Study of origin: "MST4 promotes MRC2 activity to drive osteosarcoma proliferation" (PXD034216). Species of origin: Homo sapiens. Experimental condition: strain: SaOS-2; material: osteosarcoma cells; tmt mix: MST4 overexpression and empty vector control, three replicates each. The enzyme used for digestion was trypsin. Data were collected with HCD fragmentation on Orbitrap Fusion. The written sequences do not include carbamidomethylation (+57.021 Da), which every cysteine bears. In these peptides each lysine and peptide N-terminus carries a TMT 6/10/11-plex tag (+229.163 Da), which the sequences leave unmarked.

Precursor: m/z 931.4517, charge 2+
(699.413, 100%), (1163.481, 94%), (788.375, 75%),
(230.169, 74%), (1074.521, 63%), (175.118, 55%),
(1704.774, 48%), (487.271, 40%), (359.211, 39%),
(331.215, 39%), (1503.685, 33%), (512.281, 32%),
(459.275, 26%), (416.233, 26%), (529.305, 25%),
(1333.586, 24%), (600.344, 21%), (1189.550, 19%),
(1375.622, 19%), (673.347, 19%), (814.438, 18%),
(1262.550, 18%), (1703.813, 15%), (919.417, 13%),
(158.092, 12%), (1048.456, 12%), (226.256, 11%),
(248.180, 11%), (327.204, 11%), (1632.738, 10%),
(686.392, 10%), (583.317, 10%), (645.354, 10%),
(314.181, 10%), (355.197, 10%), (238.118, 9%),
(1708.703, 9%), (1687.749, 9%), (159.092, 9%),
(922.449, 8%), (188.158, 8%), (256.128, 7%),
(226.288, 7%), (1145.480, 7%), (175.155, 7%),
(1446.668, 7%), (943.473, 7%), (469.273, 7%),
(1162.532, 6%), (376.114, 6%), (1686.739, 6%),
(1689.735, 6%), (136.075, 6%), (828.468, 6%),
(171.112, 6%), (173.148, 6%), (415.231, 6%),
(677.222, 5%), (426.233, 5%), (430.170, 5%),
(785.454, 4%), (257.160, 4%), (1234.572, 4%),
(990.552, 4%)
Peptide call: EGAWDMEDVAPTGVR
Confidence: near certain, 99%
Intensity explained: 82%
Cleavages seen: 11 of 14
Neutral mass: 1860.889 Da
Peak assignments:
y1	175.118
y5	529.305
y6	600.344
y7	699.413
y8	814.438
y9	943.473
y10	1074.521
y11	1189.550
y12	1375.622
y13	1446.668
y14	1503.685
b1	359.211
b2	416.233
b3	487.271
b4	673.347
b5	788.375
b6	919.417
b7	1048.456
b8	1163.481
b9	1262.550
b10	1333.586
y1-NH3	158.092
y2-NH3	257.160
y3-NH3	314.181
y4-NH3	415.231
y5-NH3	512.281
y6-NH3	583.317
b8-H2O	1145.480
a1	331.215
a3	459.275
a4	645.354
parent-H2O++	922.449
internal VA	171.112
internal PTG-H2O	238.118
internal PTG	256.128
internal PTGV	355.197
internal DME	376.114
internal GAWD	430.170
immonium W	159.092
whole tag	230.169